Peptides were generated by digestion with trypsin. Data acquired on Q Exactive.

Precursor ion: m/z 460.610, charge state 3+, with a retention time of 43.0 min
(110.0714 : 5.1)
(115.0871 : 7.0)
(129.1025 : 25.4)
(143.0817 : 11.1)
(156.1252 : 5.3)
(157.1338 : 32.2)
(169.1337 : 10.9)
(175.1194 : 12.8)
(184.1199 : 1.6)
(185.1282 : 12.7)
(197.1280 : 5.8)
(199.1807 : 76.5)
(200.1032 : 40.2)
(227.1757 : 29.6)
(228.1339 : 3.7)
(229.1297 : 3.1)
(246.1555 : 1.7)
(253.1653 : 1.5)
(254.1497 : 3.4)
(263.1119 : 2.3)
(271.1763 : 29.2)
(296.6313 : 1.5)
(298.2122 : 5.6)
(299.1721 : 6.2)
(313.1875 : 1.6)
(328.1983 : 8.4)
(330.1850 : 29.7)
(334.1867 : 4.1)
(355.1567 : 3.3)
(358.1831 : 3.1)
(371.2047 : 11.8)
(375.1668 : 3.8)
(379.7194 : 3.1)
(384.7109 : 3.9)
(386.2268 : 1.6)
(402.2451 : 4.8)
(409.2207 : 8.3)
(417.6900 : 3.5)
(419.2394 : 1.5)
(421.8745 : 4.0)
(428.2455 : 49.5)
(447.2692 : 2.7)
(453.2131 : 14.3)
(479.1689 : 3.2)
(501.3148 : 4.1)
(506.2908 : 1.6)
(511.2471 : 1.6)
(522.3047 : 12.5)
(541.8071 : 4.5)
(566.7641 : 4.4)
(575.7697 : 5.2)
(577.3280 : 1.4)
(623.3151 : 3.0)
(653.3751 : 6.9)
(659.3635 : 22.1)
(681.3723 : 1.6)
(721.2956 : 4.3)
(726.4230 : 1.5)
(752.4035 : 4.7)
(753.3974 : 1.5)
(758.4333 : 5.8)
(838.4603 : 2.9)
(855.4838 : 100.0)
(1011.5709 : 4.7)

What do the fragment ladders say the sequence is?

Precursor m/z 460.610 at 3+ works out to 1378.808 Da neutral mass.

The y series is read from the C-terminus and starts from water plus a proton (19.018):
y1 175.1194: +156.1016 = R
y2 246.1555: +71.0361 = A
y3 409.2207: +163.0652 = Y
y4 522.3047: +113.0840 = L/I
y5 659.3635: +137.0588 = H
y6 758.4333: +99.0698 = V
y7 855.4838: +97.0505 = P
y? 1011.5709: +156.0871 = a gap that may be R, or G + V (this step gives no order)
Difference between MH+ and the last y ion: 368.24 = residues left unassigned

b ions read from the N-terminal end; the starting point is a proton (1.007):
b2 227.1757: +226.1684 = possibly L/I + L/I
b3 298.2122: +71.0365 = A

Between the cleavages of b 298.2122 and y 1011.5709, by the precursor mass: 71.04 = A

Result: <226.1684>AA<156.0871>PVHLYAR, incomplete where a mass is shown. L stands for leucine or isoleucine, which have the same mass.

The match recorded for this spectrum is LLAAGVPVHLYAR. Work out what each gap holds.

LL weighs 226.168, for the gap of 226.1684.
GV weighs 156.090, for the gap of 156.0871.
Whole peptide: calculated 1378.809 Da, measured 1378.808.

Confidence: 0.99
Fragment assignments: imm. H 110.0714, int(AA-CO) 115.0871, int(AA) 143.0817, int(LA-CO) 157.1338, int(VP-CO) 169.1337, y1 175.1194, int(LA) 185.1282, int(VP) 197.1280, a2 199.1807, int(AAG) 200.1032, b2 227.1757, int(AGV) 228.1339, y2-NH3 229.1297, y2 246.1555, int(GVP) 254.1497, b3 298.2122, int(AAGV) 299.1721, int(LAAG) 313.1875, y5^2 330.1850, int(PVH) 334.1867, y6-NH3^2 371.2047, y6^2 379.7194, y3 409.2207, y7^2 428.2455, int(PVHL) 447.2692, y9^2 506.2908, y4 522.3047, y10^2 541.8071, y11^2 577.3280, y5 659.3635, int(PVHLYA) 681.3723, y6 758.4333, y7-NH3 838.4603, y7 855.4838, y9 1011.5709